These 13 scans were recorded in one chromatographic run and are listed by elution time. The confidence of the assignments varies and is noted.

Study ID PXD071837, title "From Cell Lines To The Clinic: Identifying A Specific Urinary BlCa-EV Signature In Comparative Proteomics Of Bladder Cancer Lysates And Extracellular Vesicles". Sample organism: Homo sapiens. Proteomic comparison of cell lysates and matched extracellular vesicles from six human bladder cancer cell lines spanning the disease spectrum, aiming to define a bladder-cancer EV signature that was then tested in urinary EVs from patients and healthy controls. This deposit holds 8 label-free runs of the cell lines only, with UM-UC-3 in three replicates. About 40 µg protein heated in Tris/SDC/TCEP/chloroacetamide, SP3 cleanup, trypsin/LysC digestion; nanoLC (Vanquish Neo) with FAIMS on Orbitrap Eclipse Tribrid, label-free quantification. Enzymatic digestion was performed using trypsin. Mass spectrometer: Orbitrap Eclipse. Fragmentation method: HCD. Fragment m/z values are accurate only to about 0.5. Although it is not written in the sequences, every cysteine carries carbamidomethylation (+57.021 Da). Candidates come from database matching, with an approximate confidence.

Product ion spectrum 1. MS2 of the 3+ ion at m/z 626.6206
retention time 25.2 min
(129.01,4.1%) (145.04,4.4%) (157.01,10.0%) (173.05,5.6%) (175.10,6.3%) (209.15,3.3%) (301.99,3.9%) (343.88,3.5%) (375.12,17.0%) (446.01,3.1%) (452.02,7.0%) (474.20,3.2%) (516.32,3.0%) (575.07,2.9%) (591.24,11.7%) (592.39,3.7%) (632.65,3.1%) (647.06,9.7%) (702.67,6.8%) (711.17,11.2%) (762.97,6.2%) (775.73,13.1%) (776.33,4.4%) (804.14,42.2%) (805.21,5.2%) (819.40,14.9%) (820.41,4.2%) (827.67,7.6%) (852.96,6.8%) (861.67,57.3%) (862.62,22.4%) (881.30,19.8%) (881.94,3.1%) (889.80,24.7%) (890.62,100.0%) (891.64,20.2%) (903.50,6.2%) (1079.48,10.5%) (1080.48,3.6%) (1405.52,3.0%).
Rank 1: VGN(+0.98)GEQGRPYPMTDAER
Chance of being right: 0.75
Could also be: VGNGEQ(+0.98)GRPYPMTDAER, probability 0.10
Organism: Homo sapiens
Peak annotations, taking the likeliest candidate:
* 175.10 = y1
* 375.12 = y3
* 591.24 = y5
* 819.40 = y7
* 1079.48 = y9
* 647.06 = y11^2
* 711.17 = y12^2
* 474.20 = y12^3
* 775.73 = y13^2
* 804.14 = y14^2
* 861.67 = y15^2
* 889.80 = y16^2
* 157.01 = b2
* 129.01 = a2
* 881.30 = y16-NH3^2 or y16-H2O^2
* 592.39 = y5 iso1
* 820.41 = y7 iso1
* 1080.48 = y9 iso1

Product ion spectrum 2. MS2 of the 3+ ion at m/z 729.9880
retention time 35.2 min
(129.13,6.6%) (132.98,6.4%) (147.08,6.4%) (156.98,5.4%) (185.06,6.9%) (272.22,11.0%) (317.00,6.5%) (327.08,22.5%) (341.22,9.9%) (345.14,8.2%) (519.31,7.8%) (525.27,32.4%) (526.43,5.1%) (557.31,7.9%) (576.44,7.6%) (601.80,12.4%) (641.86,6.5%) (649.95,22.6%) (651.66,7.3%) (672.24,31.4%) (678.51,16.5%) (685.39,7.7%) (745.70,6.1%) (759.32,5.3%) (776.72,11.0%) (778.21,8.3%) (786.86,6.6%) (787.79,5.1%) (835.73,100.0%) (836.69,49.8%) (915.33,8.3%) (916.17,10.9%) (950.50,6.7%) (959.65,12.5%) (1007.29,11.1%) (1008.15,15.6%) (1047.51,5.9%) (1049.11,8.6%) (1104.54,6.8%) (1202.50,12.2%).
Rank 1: SSPSCPGCGPPGPGAHCPGVPR
Chance of being right: 0.99
Calculated mass: 2186.9408 Da
Explained intensity: 57%
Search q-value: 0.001
Organism: Homo sapiens
Order not shown by the fragments: P3-S4, G7-C8, P13-H16, P18-R22
Peak annotations:
* 525.27 = y5
* 685.39 = y6
* 1047.51 = y10
* 1104.54 = y11
* 601.80 = y12^2
* 649.95 = y13^2
* 678.51 = y14^2
* 786.86 = y16^2
* 835.73 = y17^2
* 557.31 = y17^3
* 915.33 = y18^2
* 672.24 = y20^3
* 519.31 = b5
* 341.22 = b4-H2O
* 147.08 = a2
* 272.22 = y2 or b3
* 1007.29 = y20^2 or b21^2
* 526.43 = y5 iso1

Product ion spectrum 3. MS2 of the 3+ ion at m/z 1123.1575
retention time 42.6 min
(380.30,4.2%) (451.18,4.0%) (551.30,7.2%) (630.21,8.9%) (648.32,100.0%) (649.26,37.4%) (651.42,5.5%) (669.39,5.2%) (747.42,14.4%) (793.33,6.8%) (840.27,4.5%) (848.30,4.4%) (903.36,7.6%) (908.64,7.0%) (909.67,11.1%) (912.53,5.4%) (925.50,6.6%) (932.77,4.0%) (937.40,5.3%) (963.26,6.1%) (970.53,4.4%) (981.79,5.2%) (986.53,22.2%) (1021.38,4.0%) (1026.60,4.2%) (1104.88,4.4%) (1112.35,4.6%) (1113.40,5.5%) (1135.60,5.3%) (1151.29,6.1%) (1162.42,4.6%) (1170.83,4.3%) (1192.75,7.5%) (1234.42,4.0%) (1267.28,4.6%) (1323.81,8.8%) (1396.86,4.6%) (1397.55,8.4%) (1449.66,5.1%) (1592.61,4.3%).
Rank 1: NAEQN(+0.98)GPVDGQGDNPGPQAAEQGTDTAVPSDSDK
Chance of being right: 0.25
Could also be: NAEQNGPVDGQGDNPGPQ(+0.98)AAEQGTDTAVPSDSDK, probability 0.15; NAEQNGPVDGQGDNPGPQAAEQ(+0.98)GTDTAVPSDSDK, probability 0.10; NAEQNGPVDGQGDNPGPQAAEQGTDTAVPSDSDK picked at isotope +1, probability 0.10
Peak annotations, taking the likeliest candidate:
* 551.30 = y5
* 648.32 = y6
* 747.42 = y7
* 1135.60 = y11
* 1449.66 = y14
* 937.40 = y19^2
* 1397.55 = b14
* 630.21 = y6-H2O
* 1396.86 = y29-H2O^2
* 793.33 = b8-H2O
* 649.26 = y6 iso1

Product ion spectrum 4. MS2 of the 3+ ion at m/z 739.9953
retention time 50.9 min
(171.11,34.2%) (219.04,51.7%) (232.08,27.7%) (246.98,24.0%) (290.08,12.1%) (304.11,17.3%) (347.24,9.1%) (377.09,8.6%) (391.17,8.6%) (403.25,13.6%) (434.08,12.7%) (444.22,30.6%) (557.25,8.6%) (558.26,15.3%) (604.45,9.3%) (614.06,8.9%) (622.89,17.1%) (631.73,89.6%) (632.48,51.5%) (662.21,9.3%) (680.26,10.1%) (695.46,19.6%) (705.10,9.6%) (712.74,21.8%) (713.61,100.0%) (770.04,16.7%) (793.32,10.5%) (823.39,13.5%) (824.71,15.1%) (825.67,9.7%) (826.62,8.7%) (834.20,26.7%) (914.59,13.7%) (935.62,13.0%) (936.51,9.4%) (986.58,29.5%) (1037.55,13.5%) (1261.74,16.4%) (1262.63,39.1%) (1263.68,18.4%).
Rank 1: DMGSCEIYPQTIQHNPN(+0.98)GR
Chance of being right: 0.99
Calculated mass: 2216.9579 Da
Explained intensity: 67%
Organism: Homo sapiens
Order not shown by the fragments: D1-M2, C5-E6, P9-Q10, T11-I12, G18-R19
Peak annotations:
* 232.08 = y2
* 347.24 = y3
* 444.22 = y4
* 558.26 = y5
* 695.46 = y6
* 823.39 = y7
* 1037.55 = y9
* 1262.63 = y11
* 631.73 = y11^2
* 713.61 = y12^2
* 770.04 = y13^2
* 914.59 = y15^2
* 986.58 = y17^2
* 246.98 = b2
* 304.11 = b3
* 391.17 = b4
* 680.26 = b6
* 793.32 = b7
* 622.89 = y11-H2O^2
* 662.21 = b6-H2O
* 219.04 = a2
* 1263.68 = y11 iso1

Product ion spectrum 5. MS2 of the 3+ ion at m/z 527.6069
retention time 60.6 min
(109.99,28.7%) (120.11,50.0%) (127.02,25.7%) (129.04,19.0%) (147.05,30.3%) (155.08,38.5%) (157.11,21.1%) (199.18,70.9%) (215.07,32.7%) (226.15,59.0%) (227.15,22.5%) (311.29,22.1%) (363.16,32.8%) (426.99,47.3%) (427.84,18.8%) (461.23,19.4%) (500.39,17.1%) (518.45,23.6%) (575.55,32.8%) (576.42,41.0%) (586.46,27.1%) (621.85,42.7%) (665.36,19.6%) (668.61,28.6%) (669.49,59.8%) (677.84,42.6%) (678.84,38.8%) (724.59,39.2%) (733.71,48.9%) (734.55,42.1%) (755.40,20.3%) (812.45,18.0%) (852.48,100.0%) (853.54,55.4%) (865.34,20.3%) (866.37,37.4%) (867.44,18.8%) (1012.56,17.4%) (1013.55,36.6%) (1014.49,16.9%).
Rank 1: GPALAN(+0.98)GFPSAHEALK
Chance of being right: 0.90
Calculated mass: 1579.7995 Da
Explained intensity: 42%
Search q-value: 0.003
Organism: Homo sapiens
Order not shown by the fragments: G1-P2, N6-G7, S10-L15
Peak annotations:
* 147.05 = y1
* 755.40 = y7
* 852.48 = y8
* 426.99 = y8^2
* 500.39 = y9^2
* 586.46 = y11^2
* 621.85 = y12^2
* 155.08 = b2
* 226.15 = b3
* 129.04 = y1-H2O
* 127.02 = a2
* 311.29 = a4
* 109.99 = imm H
* 120.11 = imm F
* 853.54 = y8 iso1

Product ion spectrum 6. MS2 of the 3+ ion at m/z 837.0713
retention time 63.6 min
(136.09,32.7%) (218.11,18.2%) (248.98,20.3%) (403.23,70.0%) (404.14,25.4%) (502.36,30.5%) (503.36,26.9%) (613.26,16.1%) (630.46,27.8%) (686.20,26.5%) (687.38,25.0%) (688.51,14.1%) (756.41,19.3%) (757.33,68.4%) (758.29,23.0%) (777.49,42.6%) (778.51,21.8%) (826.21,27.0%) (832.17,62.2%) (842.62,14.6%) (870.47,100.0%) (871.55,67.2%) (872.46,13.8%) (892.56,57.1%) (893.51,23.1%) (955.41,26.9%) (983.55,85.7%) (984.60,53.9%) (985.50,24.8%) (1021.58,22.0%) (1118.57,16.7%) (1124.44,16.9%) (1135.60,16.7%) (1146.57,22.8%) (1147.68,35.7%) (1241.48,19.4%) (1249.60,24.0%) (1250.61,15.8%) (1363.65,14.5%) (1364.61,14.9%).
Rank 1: TSRPEN(+0.98)AIIYNNNEDFQVGQAK
Chance of being right: 0.85
Calculated mass: 2508.1881 Da
Explained intensity: 72%
Organism: Homo sapiens
Order not shown by the fragments: T1-N6, G19-Q20, A21-K22
Peak annotations:
* 218.11 = y2
* 403.23 = y4
* 502.36 = y5
* 630.46 = y6
* 777.49 = y7
* 892.56 = y8
* 1021.58 = y9
* 1135.60 = y10
* 1249.60 = y11
* 1363.65 = y12
* 686.20 = b6
* 757.33 = b7
* 870.47 = b8
* 983.55 = b9
* 1118.57 = y10-NH3 or a10
* 1146.57 = b10 or b20^2
* 136.09 = imm Y
* 404.14 = y4 iso1
* 758.29 = b7 iso1
* 778.51 = y7 iso1
* 871.55 = b8 iso1
* 893.51 = y8 iso1
* 984.60 = b9 iso1
* 1250.61 = y11 iso1
* 1364.61 = y12 iso1

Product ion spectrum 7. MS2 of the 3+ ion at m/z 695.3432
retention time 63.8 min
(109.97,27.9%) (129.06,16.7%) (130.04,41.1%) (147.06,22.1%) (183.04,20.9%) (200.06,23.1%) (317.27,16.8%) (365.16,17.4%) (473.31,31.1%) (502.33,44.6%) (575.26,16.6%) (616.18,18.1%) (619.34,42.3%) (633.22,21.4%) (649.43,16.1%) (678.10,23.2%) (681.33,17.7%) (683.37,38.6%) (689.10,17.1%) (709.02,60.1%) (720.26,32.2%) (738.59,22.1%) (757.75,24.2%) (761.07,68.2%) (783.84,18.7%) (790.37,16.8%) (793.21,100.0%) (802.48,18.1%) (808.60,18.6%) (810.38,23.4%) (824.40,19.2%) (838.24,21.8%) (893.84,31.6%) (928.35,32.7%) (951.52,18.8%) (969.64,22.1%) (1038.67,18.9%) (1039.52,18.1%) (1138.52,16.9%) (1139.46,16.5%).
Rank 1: NLHDALSGHTSN(+0.98)NIYEAVK
Chance of being right: 0.45
Could also be: NLHDALSGHTSNN(+0.98)IYEAVK, probability 0.40
Organism: Homo sapiens
Peak annotations, taking the likeliest candidate:
* 147.06 = y1
* 317.27 = y3
* 951.52 = y8
* 1038.67 = y9
* 365.16 = b3
* 183.04 = b3^2
* 808.60 = b8
* 473.31 = b9^2
* 738.59 = b14^2
* 969.64 = b18^2
* 129.06 = y1-H2O
* 790.37 = b8-H2O
* 200.06 = a2
* 109.97 = imm H

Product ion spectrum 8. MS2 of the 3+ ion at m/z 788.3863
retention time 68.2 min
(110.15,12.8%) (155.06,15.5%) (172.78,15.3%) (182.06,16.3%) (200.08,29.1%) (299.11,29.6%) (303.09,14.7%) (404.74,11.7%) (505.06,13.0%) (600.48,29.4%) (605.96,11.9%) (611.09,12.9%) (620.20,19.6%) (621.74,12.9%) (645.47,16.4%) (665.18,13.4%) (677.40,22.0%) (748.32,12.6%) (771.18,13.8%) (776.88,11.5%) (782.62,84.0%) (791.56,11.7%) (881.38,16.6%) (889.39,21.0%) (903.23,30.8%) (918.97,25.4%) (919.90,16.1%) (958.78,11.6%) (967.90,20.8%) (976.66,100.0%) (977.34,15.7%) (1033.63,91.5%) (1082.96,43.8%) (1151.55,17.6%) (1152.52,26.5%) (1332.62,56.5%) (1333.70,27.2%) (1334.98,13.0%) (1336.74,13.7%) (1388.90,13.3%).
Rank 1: QAVIN(+0.98)GPNVHPGASMVINEDGSR
Chance of being right: 0.85
Calculated mass: 2362.1336 Da
Explained intensity: 51%
Organism: Homo sapiens
Order not shown by the fragments: Q1-A2, G6-H10, P11-M15, V16-I17, N18-R23
Peak annotations:
* 677.40 = y6
* 889.39 = y8
* 1332.62 = y13
* 918.97 = y18^2
* 976.66 = y19^2
* 1082.96 = y21^2
* 200.08 = b2
* 299.11 = b3
* 881.38 = y17-H2O^2
* 182.06 = b2-H2O
* 967.90 = y19-NH3^2 or y19-H2O^2
* 782.62 = precursor-H2O^3
* 110.15 = imm H
* 1333.70 = y13 iso1

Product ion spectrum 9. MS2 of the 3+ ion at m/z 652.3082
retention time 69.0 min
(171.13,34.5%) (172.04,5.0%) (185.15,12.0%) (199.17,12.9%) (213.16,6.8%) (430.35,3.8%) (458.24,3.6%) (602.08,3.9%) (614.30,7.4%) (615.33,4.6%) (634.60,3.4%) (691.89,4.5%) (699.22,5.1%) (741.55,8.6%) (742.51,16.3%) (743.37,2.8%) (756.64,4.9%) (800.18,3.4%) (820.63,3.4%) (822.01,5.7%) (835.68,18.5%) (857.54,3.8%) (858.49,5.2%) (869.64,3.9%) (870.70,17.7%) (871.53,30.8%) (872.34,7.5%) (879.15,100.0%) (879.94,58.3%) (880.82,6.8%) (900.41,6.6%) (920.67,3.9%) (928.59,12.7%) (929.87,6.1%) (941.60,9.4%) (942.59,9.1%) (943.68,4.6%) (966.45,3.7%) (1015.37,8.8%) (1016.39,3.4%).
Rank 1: VVSGMVNCNDDQGVLLGR and a sodium ion in place of a proton (+21.982 Da), position not fixed by the fragments
Chance of being right: 0.90
Organism: Homo sapiens
Peak annotations:
* 458.24 = y4
* 614.30 = y6
* 742.51 = y7
* 691.89 = y12^2
* 741.55 = y13^2
* 835.68 = y15^2
* 879.15 = y16^2
* 928.59 = y17^2
* 199.17 = b2
* 171.13 = a2
* 743.37 = y7 iso1

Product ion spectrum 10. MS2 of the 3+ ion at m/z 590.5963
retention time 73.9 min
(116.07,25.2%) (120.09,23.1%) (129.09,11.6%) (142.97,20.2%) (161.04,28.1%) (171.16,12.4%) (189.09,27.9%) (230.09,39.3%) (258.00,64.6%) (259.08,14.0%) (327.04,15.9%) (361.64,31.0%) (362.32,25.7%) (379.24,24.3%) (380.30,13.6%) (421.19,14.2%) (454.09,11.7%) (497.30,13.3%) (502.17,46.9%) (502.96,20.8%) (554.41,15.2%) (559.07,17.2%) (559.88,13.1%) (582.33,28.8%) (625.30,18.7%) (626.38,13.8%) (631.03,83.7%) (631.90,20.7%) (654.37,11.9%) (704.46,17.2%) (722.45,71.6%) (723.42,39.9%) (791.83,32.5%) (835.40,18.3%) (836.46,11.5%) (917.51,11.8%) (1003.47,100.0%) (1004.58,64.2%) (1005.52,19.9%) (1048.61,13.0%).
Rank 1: STSSFPCPAGHFN(+0.98)GFR
Chance of being right: 0.90
Calculated mass: 1768.7628 Da
Explained intensity: 55%
Organism: Homo sapiens
Order not shown by the fragments: S1-T2, G10-N13, G14-R16
Peak annotations:
* 379.24 = y3
* 835.40 = y7
* 454.09 = y8^2
* 1003.47 = y9
* 502.17 = y9^2
* 582.33 = y10^2
* 631.03 = y11^2
* 421.19 = y11^3
* 704.46 = y12^2
* 791.83 = y14^2
* 189.09 = b2
* 171.16 = b2-H2O
* 258.00 = b3-H2O
* 161.04 = a2
* 120.09 = imm F
* 836.46 = y7 iso1
* 1004.58 = y9 iso1

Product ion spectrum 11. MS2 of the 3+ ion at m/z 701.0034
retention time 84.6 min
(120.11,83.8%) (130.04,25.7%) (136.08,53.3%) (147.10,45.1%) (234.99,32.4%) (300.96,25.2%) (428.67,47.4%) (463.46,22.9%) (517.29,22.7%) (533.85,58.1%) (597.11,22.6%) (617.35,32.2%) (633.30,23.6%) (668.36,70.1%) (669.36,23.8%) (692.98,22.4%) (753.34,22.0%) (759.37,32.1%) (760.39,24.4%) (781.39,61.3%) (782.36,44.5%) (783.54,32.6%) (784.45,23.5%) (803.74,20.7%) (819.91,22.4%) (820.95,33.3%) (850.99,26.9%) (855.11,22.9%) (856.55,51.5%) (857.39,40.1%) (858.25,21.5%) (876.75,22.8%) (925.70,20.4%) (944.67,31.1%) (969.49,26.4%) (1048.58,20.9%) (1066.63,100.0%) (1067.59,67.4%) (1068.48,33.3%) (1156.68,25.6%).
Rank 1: HIDCAAIYGN(+0.98)EPEIGEALK
Chance of being right: 0.80
Peak annotations:
* 147.10 = y1
* 517.29 = y5
* 759.37 = y7
* 856.55 = y8
* 668.36 = b6
* 781.39 = b7
* 130.04 = y1-NH3
* 753.34 = y14^2 or a7
* 136.08 = imm Y
* 669.36 = b6 iso1

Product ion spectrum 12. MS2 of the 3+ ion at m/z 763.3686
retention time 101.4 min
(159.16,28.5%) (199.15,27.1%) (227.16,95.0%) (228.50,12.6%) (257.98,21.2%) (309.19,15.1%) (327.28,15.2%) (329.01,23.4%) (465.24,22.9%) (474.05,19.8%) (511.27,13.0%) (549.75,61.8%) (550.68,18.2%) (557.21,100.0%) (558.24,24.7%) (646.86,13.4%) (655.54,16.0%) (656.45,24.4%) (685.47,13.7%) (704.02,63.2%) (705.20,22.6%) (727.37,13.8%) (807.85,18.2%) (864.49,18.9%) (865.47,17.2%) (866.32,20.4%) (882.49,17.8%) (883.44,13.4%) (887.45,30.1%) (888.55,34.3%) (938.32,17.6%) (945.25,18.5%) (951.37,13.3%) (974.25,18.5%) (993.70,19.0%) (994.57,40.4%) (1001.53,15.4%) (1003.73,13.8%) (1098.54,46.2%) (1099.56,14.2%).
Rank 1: LLVPCALDPPNPNCYVCASK
Chance of being right: 0.90
Calculated mass: 2287.0799 Da
Explained intensity: 42%
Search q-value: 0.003
Organism: Homo sapiens
Order not shown by the fragments: V3-D8, P10-N11, Y15-V16, C17-K20
Peak annotations:
* 465.24 = y4
* 727.37 = y6
* 887.45 = y7
* 1001.53 = y8
* 1098.54 = y9
* 549.75 = y9^2
* 655.54 = y11^2
* 704.02 = y12^2
* 227.16 = b2
* 882.49 = b8
* 864.49 = b8-H2O
* 199.15 = a2
* 1099.56 = y9 iso1

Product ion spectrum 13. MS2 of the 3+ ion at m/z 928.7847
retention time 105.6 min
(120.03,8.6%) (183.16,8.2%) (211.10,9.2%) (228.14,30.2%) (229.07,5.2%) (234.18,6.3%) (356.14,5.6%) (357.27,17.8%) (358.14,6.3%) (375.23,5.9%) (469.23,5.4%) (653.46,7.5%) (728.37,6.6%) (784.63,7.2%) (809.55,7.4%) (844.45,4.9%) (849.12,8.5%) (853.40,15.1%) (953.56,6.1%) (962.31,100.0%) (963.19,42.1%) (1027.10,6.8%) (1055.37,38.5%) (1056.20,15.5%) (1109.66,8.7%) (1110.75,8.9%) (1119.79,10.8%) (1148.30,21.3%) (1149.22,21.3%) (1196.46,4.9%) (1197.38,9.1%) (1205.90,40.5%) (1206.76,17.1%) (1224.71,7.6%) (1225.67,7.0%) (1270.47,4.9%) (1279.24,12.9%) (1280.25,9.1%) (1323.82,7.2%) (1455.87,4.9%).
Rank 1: LNFN(+0.98)GEGEPEELMVDNWRPAQPLK
Chance of being right: 0.65
Could also be: LNFNGEGEPEELMVDN(+0.98)WRPAQPLK, probability 0.20
Peak annotations, taking the likeliest candidate:
* 357.27 = y3
* 653.46 = y6
* 809.55 = y7
* 1109.66 = y9
* 1224.71 = y10
* 1323.82 = y11
* 728.37 = y12^2
* 784.63 = y13^2
* 849.12 = y14^2
* 962.31 = y16^2
* 1055.37 = y18^2
* 1119.79 = y19^2
* 1148.30 = y20^2
* 1205.90 = y21^2
* 1279.24 = y22^2
* 853.40 = y22^3
* 228.14 = b2
* 375.23 = b3
* 1110.75 = y19-H2O^2
* 1197.38 = y21-NH3^2
* 211.10 = b2-NH3
* 844.45 = b8-H2O
* 120.03 = imm F
* 1225.67 = y10 iso1